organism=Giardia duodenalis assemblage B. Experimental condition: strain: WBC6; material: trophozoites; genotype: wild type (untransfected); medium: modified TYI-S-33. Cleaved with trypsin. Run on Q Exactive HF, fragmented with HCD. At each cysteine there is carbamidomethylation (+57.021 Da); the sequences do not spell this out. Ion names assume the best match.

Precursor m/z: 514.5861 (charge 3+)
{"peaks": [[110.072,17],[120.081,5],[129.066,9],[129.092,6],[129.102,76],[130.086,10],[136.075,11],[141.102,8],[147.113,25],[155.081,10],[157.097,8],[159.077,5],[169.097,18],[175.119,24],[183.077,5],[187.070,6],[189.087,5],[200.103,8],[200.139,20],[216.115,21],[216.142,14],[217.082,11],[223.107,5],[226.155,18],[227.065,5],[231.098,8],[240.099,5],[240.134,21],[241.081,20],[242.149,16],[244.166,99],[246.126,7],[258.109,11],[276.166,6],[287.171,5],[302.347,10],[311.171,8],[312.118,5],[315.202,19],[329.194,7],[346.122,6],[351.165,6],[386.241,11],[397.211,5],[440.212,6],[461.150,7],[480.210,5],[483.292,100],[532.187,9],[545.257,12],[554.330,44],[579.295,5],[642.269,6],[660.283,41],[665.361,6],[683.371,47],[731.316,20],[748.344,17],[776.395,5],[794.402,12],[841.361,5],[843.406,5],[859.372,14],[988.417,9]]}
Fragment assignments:
* 147.11 = y(1) +K
* 244.17 = y(2) +P
* 315.20 = y(3) +A
* 386.24 = y(4) +A
* 483.29 = y(5) +P
* 242.15 = y(5)^2
* 554.33 = y(6) +A
* 683.37 = y(7) +E
* 200.14 = b(2) +AK
* 287.17 = b(3) +S
* 545.26 = b(5) +EE
* 660.28 = b(6) +D
* 731.32 = b(7) +A
* 859.37 = b(8) +Q
* 988.42 = b(9) +E
* 129.10 = y(1)-H2O
* 130.09 = y(1)-NH3
* 226.16 = y(2)-H2O
* 665.36 = y(7)-H2O
* 794.40 = y(8)-NH3
* 397.21 = y(8)-H2O^2
* 642.27 = b(6)-H2O
* 841.36 = b(8)-H2O
* 141.10 = internal-AP-CO
* 159.08 = internal-DA-CO
* 169.10 = internal-AP
* 187.07 = internal-DA
* 189.09 = internal-SE-CO
* 200.10 = internal-AQ
* 217.08 = internal-SE
* 240.10 = internal-QE-H2O
* 240.13 = internal-APA
* 258.11 = internal-QE
* 311.17 = internal-APAA
* 346.12 = internal-SEE
* 461.15 = internal-SEED
Likeliest peptide: AKSEEDAQEAPAAPK
Probability: 99%
Elemental formula: C64H104N18O26
Calculated mass: 1540.7369 Da
Precursor mass error: -0.3 ppm
Backbone bonds with an ion: 12 of 14
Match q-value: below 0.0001